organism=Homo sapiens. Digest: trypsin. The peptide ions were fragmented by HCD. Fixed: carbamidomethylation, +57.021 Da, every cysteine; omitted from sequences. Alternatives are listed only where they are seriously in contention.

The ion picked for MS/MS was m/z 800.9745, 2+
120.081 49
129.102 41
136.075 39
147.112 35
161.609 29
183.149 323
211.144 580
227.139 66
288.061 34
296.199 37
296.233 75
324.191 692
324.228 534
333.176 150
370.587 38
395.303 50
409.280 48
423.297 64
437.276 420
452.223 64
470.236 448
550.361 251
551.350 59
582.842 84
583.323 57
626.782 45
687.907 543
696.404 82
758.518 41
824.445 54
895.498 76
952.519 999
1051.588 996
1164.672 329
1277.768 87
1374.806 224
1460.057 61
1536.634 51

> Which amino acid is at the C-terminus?
Lysine (K)

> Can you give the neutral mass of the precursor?
1599.934 Da [(m/z − 1.00728) × 2].

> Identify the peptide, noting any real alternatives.
[+42.0106]-ALPLIVGAQLIHADK - almost certain

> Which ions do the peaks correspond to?
129.102  y1-H2O
147.112  y1
183.149  int LP-CO
211.144  int LP
227.139  b2
296.199  a3
324.191  b3
324.228  int LPL
333.176  y3
409.280  a4
423.297  int PLIV
437.276  b4
452.223  y4-H2O
470.236  y4
550.361  b5
582.842  y11++
583.323  y5
687.907  y13++
696.404  y6
895.498  y8
952.519  y9
1051.588  y10
1164.672  y11
1277.768  y12
1374.806  y13

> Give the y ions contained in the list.
y1, y3, y4, y5, y6, y8, y9, y10, y11, y12 and y13.

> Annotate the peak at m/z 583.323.
m/z 583.323 is y5: the last 5 residues (IHADK), charge 1+.

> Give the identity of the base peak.
Assignment for m/z 952.519: y9, i.e. the last 9 residues (GAQLIHADK), charge 1+.